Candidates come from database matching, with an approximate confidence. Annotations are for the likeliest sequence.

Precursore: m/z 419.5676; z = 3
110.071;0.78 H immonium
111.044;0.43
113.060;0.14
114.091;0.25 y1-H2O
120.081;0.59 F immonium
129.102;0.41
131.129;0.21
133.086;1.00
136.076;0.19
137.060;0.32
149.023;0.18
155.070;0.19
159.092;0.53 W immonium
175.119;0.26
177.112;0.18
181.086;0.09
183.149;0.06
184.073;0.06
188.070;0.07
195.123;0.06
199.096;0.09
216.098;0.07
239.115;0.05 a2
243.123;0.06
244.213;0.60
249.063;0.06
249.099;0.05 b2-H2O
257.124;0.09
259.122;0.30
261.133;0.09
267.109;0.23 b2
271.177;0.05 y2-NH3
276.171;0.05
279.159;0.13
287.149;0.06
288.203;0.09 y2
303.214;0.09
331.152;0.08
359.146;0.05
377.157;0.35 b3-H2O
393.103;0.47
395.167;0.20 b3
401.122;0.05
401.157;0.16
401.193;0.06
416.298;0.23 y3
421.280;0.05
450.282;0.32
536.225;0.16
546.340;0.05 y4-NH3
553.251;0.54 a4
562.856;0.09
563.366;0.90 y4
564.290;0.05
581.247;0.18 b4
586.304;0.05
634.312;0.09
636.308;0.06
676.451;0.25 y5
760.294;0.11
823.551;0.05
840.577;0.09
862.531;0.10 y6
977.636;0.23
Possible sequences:
#1 HEQWLFKRL 0.99
Modifications: none
Theoretical neutral mass: 1255.6826 Da
Cleavages seen: 6 of 8
Source protein: Filamin A-interacting protein 1-like (FILIP1L, Q4L180)
Position in protein: 697-705
Organism: Homo sapiens
Stretches of unproven order: H1-E2, R8-L9

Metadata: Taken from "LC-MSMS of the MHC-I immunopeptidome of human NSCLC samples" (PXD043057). Sample source (organism): Homo sapiens. The sample: material: lung tumor tissue; clinical group: non-small cell lung carcinoma; extract: MHC class I immunoprecipitation (W6/32), eluted peptides. The peptides were not produced by a protease digestion step. The data come from orbitrap.